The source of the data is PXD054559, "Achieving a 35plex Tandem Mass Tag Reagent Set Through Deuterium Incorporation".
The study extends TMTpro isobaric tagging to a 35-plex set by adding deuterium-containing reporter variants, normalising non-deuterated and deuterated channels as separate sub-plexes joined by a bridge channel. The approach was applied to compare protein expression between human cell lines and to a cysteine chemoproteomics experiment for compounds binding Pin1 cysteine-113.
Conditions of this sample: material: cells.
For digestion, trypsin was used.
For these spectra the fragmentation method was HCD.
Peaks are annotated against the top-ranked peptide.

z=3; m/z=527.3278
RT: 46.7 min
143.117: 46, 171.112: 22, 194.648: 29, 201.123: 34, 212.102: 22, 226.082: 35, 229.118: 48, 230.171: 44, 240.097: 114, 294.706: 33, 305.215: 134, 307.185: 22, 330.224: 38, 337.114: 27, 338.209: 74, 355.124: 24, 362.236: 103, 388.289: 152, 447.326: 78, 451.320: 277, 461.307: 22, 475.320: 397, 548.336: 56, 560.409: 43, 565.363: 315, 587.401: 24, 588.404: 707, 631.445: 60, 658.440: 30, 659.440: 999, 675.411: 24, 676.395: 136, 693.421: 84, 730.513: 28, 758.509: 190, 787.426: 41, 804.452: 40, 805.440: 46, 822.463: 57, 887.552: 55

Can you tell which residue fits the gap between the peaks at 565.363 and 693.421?
Delta = 128.058; match: glutamine (Q) (residue mass 128.059).

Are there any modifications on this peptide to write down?
Yes, as follows: a TMTpro tag on the N-terminus and a TMTpro tag on K9.

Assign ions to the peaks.
143.117 is int(AV-CO) | 171.112 is int(AV) | 201.123 is int(VE-CO) | 229.118 is int(VE) | 305.215 is tag ion | 362.236 is b_1 | 447.326 is a_2 | 451.320 is y_1 | 475.320 is b_2 | 548.336 is y_2-NH3 | 560.409 is a_3 | 565.363 is y_2 | 588.404 is b_3 | 631.445 is a_4 | 659.440 is b_4 | 675.411 is y_3-H2O | 676.395 is y_3-NH3 | 693.421 is y_3 | 730.513 is a_5 | 758.509 is b_5 | 804.452 is y_4-H2O | 805.440 is y_4-NH3 | 822.463 is y_4 | 887.552 is b_6

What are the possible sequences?
(tmtpro)-GILAVEQNK(tmtpro)
Conf.: near certain

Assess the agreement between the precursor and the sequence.
Expected m/z 527.3270; deviation +1.6 ppm.

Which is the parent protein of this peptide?
WD repeat and FYVE domain-containing protein 3 (WDFY3, Q8IZQ1), residues 3031 to 3039.

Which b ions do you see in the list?
b1, b2, b3, b4, b5 and b6.

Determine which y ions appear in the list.
y1, y2, y3 and y4.